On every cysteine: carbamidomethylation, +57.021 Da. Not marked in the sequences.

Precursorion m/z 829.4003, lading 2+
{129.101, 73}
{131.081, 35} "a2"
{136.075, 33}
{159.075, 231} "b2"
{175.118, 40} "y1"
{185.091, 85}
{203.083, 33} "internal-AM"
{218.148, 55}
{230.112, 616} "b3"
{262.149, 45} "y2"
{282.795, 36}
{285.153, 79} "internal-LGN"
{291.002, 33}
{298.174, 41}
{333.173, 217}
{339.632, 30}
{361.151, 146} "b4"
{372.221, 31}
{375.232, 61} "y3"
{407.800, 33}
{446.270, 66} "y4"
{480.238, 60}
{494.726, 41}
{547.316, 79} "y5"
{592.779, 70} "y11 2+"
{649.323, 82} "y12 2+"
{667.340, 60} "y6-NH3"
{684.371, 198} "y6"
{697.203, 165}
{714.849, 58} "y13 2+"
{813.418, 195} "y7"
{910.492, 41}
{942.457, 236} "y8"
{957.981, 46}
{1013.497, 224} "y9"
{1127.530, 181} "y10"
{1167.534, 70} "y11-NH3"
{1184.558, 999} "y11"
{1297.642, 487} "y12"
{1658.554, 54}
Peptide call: SAAMLGNAEEHTALSR
ID confidence: secure
Competing matches: none
PTMs: none; Chemical formula: C67H112N22O25S; Monoisotopic mass: 1656.7890 Da; Precursor mass error: -1.8 ppm; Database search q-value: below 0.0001; Measured neutral mass: 1656.786 Da

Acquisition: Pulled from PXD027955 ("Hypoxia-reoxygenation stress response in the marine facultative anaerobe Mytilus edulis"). Material from Mytilus edulis was analysed. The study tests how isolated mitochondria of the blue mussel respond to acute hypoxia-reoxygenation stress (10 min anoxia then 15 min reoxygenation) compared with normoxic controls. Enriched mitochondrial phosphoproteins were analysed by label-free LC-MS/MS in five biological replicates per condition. Sample details: material: digestive gland mitochondria; extract: phosphoprotein enrichment; treatment: normoxic control. The digesting enzyme was trypsin. Run on Q Exactive.